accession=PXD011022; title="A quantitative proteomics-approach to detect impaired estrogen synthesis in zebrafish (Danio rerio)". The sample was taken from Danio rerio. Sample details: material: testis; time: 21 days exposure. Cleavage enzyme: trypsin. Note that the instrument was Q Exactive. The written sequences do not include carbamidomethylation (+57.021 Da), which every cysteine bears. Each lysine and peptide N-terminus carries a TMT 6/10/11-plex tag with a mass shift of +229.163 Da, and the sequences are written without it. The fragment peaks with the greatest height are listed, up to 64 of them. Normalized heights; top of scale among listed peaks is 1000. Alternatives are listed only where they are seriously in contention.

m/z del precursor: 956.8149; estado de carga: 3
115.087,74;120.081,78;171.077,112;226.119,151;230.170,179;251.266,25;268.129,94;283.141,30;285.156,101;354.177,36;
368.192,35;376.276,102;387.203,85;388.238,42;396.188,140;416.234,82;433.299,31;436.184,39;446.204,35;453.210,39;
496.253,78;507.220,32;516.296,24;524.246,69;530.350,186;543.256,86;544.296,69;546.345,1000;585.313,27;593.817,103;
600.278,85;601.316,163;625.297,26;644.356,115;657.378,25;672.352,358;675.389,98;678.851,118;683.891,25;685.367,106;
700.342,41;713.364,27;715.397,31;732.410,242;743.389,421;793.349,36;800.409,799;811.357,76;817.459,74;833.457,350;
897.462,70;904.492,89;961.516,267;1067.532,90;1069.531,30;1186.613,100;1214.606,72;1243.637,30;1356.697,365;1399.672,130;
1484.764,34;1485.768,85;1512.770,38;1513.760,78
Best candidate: GEQGAAGPP(+15.99)GFQGLP(+15.99)GPQGATGEP(+15.99)GK (more likely than not, 75%); or another sequence or form (less likely, 25%)
Precursor neutral mass: 2867.423 Da
Assignments: {"120.081": "immonium F", "171.077": "P(+15.99)G internal", "226.119": "PQ internal", "230.170": "intact tag", "268.129": "GPP(+15.99) internal", "283.141": "GPQ internal", "354.177": "PQGA internal", "376.276": "y1", "388.238": "a2", "396.188": "P(+15.99)GPQ internal", "416.234": "b2", "433.299": "y2", "446.204": "P(+15.99)GFQ internal", "453.210": "P(+15.99)GPQG internal", "516.296": "a3", "524.246": "P(+15.99)GPQGA internal", "543.256": "PP(+15.99)GFQ internal", "544.296": "b3", "546.345": "y3", "593.817": "y10^2", "600.278": "PP(+15.99)GFQG internal", "601.316": "b4", "644.356": "a5", "657.378": "y4-H2O", "672.352": "b5", "675.389": "y4", "678.851": "y12^2", "715.397": "a6", "732.410": "y5", "743.389": "b6", "800.409": "b7", "833.457": "y6", "897.462": "b8", "904.492": "y7", "961.516": "y8", "1067.532": "b10", "1186.613": "a11", "1214.606": "b11", "1356.697": "y12", "1399.672": "b13", "1484.764": "a14", "1512.770": "b14"}